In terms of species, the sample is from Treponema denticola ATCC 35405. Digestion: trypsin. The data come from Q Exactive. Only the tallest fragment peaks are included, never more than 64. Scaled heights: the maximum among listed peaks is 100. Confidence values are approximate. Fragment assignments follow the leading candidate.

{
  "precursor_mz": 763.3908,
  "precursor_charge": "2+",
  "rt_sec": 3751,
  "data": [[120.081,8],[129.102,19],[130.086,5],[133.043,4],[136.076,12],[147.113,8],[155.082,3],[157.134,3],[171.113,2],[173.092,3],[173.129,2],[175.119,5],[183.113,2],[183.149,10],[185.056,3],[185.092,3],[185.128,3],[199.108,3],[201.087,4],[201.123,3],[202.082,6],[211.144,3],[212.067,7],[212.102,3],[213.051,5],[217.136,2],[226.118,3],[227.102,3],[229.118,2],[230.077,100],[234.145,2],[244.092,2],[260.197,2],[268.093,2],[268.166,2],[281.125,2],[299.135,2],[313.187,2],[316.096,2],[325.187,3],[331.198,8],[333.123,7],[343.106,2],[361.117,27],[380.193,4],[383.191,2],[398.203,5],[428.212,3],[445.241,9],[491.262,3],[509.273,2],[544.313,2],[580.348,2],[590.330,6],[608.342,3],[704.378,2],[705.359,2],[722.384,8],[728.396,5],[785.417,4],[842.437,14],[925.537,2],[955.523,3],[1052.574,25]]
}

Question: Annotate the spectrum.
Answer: 230.077 (b2) | 361.117 (b3) | 1052.574 (y11) | 129.102 (y1-H2O) | 842.437 (y9) | 183.149 (internal IP-CO) | 445.241 (y4) | 147.113 (y1) | 331.198 (y3) | 333.123 (a3) | 212.067 (b2-H2O) | 202.082 (a2) | 130.086 (y1-NH3) | 728.396 (y7) | 213.051 (b2-NH3) | 398.203 (internal PSVN) | 785.417 (y8) | 211.144 (internal IP) | 325.187 (internal PIGG) | 212.102 (internal NP) | 428.212 (y4-NH3) | 955.523 (y10) | 185.092 (internal PS) | 155.082 (internal GP) | 299.135 (internal NPS) | 171.113 (internal IG) | 234.145 (y2) | 268.166 (internal PIG) | 509.273 (internal PIGGPS) | 313.187 (y3-H2O) | 544.313 (y5) | 281.125 (internal NPS-H2O) | 343.106 (b3-H2O)

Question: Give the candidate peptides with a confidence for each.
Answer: DNMIPIGGPSVNPSK
P(correct): 0.99

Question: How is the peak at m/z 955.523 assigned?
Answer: Ion y10 is the peak at m/z 955.523: the last 10 residues (IGGPSVNPSK), charge 1+.

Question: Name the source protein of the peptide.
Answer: V-type ATP synthase beta chain (atpB, Q73M29), residues 102 to 116.

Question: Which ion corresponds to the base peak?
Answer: m/z 230.077 is b2: the first 2 residues (DN), charge 1+.

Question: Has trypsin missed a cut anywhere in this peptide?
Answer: The peptide contains none.